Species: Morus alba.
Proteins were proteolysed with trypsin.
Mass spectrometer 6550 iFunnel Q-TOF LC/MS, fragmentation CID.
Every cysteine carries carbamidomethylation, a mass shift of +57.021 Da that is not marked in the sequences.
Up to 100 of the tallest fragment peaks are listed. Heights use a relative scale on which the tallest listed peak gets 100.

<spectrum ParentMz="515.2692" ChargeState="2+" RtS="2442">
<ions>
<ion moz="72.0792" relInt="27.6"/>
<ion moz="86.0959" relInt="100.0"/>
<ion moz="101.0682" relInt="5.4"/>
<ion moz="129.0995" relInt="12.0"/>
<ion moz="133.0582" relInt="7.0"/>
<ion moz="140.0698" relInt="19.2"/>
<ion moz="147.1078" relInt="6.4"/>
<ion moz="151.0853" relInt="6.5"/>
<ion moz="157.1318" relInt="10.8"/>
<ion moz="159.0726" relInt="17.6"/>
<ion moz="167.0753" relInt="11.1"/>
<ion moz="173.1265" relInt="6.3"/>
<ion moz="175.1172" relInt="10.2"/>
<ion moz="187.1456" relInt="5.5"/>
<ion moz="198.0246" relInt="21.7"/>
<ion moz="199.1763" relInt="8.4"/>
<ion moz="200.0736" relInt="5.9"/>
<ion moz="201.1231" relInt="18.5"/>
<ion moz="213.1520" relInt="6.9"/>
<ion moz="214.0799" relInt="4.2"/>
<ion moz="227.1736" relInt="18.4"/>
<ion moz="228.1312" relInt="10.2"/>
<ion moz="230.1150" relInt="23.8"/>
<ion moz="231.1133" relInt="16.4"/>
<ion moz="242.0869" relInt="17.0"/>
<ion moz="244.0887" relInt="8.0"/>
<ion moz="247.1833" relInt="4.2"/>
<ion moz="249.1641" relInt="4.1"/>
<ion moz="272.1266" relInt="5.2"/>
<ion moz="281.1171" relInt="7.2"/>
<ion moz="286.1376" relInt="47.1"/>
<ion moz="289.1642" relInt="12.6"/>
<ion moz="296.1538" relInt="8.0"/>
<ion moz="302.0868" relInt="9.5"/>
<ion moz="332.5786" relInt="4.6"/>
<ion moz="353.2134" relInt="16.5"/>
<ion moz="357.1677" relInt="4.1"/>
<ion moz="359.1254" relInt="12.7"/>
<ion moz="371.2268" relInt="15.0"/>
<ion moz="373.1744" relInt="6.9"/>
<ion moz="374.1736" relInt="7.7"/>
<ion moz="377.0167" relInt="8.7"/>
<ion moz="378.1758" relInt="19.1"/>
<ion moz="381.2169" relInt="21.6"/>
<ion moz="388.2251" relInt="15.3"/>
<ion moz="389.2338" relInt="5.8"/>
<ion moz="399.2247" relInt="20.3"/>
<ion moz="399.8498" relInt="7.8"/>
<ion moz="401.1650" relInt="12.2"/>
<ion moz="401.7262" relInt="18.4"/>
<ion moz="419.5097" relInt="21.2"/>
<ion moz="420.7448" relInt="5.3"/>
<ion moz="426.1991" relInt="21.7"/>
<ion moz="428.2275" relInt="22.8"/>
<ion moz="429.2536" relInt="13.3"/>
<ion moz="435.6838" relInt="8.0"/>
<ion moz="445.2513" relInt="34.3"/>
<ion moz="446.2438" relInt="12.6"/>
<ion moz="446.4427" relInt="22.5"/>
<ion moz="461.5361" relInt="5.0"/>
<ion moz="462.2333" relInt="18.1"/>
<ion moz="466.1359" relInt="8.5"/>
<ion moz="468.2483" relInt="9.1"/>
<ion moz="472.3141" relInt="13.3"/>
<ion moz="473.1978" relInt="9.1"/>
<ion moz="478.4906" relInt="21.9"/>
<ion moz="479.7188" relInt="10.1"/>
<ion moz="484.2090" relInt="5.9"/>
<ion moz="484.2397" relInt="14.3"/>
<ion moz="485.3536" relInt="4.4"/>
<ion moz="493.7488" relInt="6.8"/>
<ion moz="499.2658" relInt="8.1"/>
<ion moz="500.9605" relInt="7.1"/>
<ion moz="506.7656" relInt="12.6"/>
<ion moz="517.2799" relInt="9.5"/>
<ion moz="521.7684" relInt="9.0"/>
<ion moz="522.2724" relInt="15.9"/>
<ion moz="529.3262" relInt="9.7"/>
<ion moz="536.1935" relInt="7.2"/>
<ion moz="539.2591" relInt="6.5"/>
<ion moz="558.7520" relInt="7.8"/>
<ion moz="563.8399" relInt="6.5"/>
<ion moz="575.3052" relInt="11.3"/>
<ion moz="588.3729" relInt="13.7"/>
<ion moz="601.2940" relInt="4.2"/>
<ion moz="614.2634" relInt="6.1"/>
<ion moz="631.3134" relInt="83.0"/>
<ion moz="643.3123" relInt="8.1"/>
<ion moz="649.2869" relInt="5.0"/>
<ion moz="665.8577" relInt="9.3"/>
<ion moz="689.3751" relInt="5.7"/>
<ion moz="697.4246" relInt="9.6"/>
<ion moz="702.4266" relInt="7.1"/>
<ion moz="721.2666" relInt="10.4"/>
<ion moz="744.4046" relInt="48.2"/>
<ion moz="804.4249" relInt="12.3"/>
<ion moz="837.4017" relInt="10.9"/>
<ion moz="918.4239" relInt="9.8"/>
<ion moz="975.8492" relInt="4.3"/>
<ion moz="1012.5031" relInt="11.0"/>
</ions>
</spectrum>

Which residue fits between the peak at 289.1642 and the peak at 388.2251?
The two peaks differ by 99.0609; this matches valine (V), residue mass 99.0684.

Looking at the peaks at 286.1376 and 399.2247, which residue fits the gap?
The spacing comes out at 113.0871. That corresponds to leucine or isoleucine (L/I), residue mass 113.0841.

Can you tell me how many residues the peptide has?
Peptide length = 10 residues.

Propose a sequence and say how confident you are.
GDLLDAGVNR (prob. 99%)

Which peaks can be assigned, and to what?
72.0792 immonium V, 86.0959 immonium L/I, 175.1172 y1+, 286.1376 b3+, 289.1642 y2+, 371.2268 a4+, 381.2169 b4-H2O+, 388.2251 y3+, 399.2247 b4+, 428.2275 y4-NH3+, 429.2536 y8++, 445.2513 y4+, 499.2658 y5-NH3+, 506.7656 parent-NH3++, 631.3134 y6+, 744.4046 y7+, 837.4017 b9-H2O+

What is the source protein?
Neutral ceramidase (L484_023621, W9RS01, Morus notabilis), residues 183 to 192.

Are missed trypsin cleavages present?
Count: 0.

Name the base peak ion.
The signal at m/z 86.0959 corresponds to immonium L/I, namely the immonium ion of leucine or isoleucine.

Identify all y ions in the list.
y1, y2, y3, y4, y6, y7 and y8.